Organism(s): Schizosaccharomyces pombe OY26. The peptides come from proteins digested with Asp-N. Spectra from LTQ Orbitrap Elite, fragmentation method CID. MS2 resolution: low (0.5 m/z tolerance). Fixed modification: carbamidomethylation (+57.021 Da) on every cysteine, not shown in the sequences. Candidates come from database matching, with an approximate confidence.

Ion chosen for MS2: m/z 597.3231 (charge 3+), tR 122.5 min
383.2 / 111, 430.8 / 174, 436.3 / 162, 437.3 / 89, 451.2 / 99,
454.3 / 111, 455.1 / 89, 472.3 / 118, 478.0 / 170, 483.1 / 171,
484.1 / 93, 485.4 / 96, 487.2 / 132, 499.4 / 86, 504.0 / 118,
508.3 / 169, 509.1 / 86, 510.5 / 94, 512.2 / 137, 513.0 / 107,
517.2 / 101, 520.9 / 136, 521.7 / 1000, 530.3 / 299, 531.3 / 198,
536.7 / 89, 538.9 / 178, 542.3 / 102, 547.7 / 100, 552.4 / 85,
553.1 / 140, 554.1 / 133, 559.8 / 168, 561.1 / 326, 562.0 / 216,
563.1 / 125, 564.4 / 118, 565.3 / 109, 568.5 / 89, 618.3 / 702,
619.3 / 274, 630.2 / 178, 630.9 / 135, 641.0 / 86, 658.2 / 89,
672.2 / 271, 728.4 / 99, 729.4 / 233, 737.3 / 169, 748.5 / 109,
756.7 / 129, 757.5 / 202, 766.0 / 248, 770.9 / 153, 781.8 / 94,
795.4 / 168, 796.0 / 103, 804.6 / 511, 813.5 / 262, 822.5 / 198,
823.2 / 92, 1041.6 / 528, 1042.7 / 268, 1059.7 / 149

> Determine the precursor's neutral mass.
The m/z less the proton mass (1.00728), all multiplied by 3, is 1788.947 Da.

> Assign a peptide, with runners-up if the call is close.
[+42.0106]-ATSVDQISKSLSTLGLQ, probability 0.99

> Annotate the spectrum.
521.7  b10-H2O 2+ or b10-NH3 2+
618.3  y6
1041.6  b10-H2O
530.3  b10 2+
619.3  y6 isotope
1042.7  b10-H2O isotope
766.0  b15 2+
822.5  b16 2+
737.3  b14 2+
383.2  b4-H2O
517.2  y10 2+

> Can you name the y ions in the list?
y6 and y10.